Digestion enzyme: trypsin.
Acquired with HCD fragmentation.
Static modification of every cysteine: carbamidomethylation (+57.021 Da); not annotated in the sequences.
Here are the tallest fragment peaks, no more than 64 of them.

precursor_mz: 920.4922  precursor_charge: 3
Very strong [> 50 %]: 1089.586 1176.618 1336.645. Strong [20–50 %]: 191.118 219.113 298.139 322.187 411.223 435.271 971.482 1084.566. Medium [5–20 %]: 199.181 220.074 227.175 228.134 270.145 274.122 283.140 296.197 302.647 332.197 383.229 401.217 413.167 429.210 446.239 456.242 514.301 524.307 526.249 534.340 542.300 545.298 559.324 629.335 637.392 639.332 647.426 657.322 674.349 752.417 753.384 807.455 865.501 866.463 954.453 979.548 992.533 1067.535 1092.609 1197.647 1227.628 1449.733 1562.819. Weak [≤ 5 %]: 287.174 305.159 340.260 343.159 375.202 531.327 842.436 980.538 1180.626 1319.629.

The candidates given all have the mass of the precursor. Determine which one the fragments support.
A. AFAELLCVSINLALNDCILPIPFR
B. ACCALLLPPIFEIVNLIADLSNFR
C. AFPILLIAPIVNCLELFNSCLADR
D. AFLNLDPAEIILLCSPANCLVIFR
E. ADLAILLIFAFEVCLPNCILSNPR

D
Matches (b and y ions) = 2 for A, 4 for B, 1 for C, 21 for D and 0 for E.

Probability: 99%
Explained peaks: 191.118 [a2], 199.181 [II-CO internal], 219.113 [b2], 227.175 [II internal], 228.134 [LN internal], 274.122 [LC internal], 283.140 [PAN internal], 298.139 [PAE internal], 305.159 [y2-NH3], 322.187 [y2], 332.197 [b3], 340.260 [IIL internal], 343.159 [NLD internal], 375.202 [FLN internal], 411.223 [PAEI internal], 413.167 [DPAE internal], 429.210 [b4-NH3], 435.271 [y3], 446.239 [b4], 456.242 [LNLD internal], 524.307 [PAEII internal], 531.327 [a5], 534.340 [y4], 542.300 [b5-NH3], 545.298 [y9++], 559.324 [b5], 637.392 [PAEIIL internal], 647.426 [y5], 657.322 [b6-NH3], 674.349 [b6], 807.455 [y6], 842.436 [b8], 954.453 [b9-NH3], 971.482 [b9], 992.533 [y8], 1067.535 [b10-NH3], 1084.566 [b10], 1089.586 [y9], 1176.618 [y10], 1180.626 [b11-NH3], 1197.647 [b11], 1319.629 [y11-NH3], 1336.645 [y11], 1449.733 [y12], 1562.819 [y13]